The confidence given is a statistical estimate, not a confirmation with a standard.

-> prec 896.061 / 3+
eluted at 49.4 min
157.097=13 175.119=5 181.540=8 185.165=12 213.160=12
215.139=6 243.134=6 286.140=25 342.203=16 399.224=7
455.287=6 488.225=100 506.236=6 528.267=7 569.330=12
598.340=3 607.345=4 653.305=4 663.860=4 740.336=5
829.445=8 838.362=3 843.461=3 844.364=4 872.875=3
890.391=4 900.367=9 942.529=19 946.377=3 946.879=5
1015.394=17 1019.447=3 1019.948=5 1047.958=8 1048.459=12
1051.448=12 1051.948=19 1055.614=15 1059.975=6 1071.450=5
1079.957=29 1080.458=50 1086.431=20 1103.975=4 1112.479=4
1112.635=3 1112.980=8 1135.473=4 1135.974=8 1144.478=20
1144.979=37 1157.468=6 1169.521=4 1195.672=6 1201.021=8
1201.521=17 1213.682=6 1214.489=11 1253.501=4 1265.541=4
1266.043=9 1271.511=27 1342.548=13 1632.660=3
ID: GVEIEGPLSTETNW[Oxidation]DIAHMISGFE + a calcium ion in place of two protons (+37.947 Da) (site open)
Confidence: outside chance
Not ruled out: GVEIEGPLSTETNWDIAHM[Oxidation]ISGFE plus a calcium ion in place of two protons (+37.947 Da), site not determined (outside chance)
Same sequence; the site is what is uncertain.
Observed mass: 2685.161 Da
Assigned peaks for the first candidate: [(1080.458, "y19++ iso1"), (1144.979, "y20++ iso1"), (1079.957, "y19++"), (286.140, "b3"), (1144.478, "y20++"), (1051.948, "y18++ iso1"), (1201.521, "y21++ iso1"), (342.203, "internal VEI"), (157.097, "b2"), (1051.448, "y18++"), (1266.043, "y22++ iso1"), (1135.974, "y20-NH3++"), (1201.021, "y21++"), (528.267, "b5"), (399.224, "b4"), (1157.468, "y10"), (946.879, "y16++ iso1"), (1071.450, "y19-NH3++"), (1135.473, "y20-H2O++"), (1265.541, "y22++"), (890.391, "precursor-NH3+++"), (946.377, "y16++")]

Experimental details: The sample was taken from Homo sapiens. Recorded for this sample: treatment: in situ SDA crosslinking with UV; fraction: SEC fraction 6. Protein digestion was performed with trypsin. Measured on Orbitrap Eclipse.